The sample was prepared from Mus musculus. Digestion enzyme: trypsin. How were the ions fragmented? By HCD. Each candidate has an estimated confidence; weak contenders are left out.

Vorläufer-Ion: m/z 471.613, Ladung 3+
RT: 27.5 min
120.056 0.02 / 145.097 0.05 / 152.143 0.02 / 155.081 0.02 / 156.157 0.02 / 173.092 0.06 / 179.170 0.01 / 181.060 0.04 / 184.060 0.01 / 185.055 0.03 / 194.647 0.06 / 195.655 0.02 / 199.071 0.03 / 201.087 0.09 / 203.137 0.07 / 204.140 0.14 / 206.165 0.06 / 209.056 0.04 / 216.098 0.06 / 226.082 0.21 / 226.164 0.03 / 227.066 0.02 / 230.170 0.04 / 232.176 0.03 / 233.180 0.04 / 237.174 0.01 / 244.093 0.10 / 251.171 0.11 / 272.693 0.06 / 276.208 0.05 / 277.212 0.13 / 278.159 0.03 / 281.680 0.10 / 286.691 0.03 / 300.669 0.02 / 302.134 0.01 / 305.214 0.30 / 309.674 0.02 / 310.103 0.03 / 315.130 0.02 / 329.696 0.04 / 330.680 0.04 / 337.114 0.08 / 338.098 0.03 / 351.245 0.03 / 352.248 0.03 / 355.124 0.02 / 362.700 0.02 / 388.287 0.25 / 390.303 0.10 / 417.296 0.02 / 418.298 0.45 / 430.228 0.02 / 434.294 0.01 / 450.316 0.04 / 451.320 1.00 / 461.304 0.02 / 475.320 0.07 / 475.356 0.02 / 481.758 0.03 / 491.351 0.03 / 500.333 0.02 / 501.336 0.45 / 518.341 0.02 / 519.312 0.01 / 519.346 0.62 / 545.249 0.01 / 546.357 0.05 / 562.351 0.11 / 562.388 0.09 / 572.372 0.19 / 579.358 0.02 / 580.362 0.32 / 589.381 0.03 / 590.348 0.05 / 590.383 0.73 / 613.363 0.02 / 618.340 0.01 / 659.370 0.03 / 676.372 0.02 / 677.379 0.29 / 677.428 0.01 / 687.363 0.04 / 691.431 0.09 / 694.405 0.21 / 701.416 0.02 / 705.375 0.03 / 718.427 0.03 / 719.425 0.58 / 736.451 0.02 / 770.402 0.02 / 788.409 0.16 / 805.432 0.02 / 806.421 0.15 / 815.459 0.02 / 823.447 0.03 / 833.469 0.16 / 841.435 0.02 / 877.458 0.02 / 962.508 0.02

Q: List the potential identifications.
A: (tmtpro)-LTAENEK(tmtpro)
Match confidence: very strong, 99%

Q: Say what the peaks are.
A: 451.320 y1, 226.164 y1^2, 580.362 y2, 694.405 y3, 823.447 y4, 418.298 b1, 519.346 b2, 590.383 b3, 719.425 b4, 833.469 b5, 962.508 b6, 434.294 y1-17, 562.351 y2-18, 281.680 y2-18^2, 677.379 y3-17, 805.432 y4-18, 806.421 y4-17, 877.458 y5-17, 501.336 b2-18, 572.372 b3-18, 701.416 b4-18, 815.459 b5-18, 390.303 a1, 491.351 a2, 562.388 a3, 691.431 a4, 145.097 internal-TA-28, 155.081 internal-TA-18, 173.092 internal-TA, 201.087 internal-AE, 216.098 internal-EN-28, 226.082 internal-EN-18, 244.093 internal-EN, 302.134 internal-TAE, 315.130 internal-AEN, 305.214 intact tag

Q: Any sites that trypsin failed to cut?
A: Count: 0.

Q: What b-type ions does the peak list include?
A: b1, b2, b3, b4, b5 and b6.

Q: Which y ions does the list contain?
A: y1, y2, y3 and y4.

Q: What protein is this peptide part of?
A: Cytospin-B (Specc1, Q5SXY1), residues 407 to 413; number of other genes with the same peptide: 1.